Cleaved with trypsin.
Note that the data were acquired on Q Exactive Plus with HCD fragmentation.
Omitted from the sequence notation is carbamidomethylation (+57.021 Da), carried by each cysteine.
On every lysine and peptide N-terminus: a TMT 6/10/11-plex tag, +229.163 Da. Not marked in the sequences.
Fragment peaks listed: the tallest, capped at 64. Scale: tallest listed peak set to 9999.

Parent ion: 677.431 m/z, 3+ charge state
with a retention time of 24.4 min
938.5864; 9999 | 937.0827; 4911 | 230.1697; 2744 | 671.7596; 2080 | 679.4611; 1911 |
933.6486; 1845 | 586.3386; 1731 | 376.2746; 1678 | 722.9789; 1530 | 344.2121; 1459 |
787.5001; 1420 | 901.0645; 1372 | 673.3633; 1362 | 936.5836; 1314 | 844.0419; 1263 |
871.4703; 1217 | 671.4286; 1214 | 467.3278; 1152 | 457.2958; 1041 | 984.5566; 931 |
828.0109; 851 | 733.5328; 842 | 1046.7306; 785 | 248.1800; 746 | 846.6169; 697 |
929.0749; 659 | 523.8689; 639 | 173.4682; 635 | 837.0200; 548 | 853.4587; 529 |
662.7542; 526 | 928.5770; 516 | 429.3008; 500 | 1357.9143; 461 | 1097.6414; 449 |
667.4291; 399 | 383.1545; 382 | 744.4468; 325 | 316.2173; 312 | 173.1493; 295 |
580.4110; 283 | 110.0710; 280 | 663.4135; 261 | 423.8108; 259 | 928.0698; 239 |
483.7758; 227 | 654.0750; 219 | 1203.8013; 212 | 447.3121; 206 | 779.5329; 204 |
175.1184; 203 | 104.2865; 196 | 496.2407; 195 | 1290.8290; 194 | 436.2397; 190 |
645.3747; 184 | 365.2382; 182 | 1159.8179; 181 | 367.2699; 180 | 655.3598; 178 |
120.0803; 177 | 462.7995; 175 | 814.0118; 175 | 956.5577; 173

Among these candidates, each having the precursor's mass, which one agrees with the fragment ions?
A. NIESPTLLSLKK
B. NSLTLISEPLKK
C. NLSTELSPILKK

A, i.e. NIESPTLLSLKK.

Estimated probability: 0.99
Peak assignments:
cleaved tag 230.17
a1 316.22
b1 344.21
y2^2+ 367.27
y1 376.27
y3^2+ 423.81
a2 429.30
b2 457.30
y4^2+ 467.33
y5^2+ 523.87
y6^2+ 580.41
b3 586.34
b4-H2O 655.36
parent-H2O^3+ 671.43
parent-NH3^3+ 671.76
y8^2+ 679.46
y9^2+ 722.98
y2 733.53
y10^2+ 787.50
b11^2+ 828.01
y11^2+ 844.04
y3 846.62
b6-H2O 853.46
b6 871.47
y4 933.65
a7 956.56
b7 984.56
y5 1046.73
b8 1097.64
y6 1159.82
y8 1357.91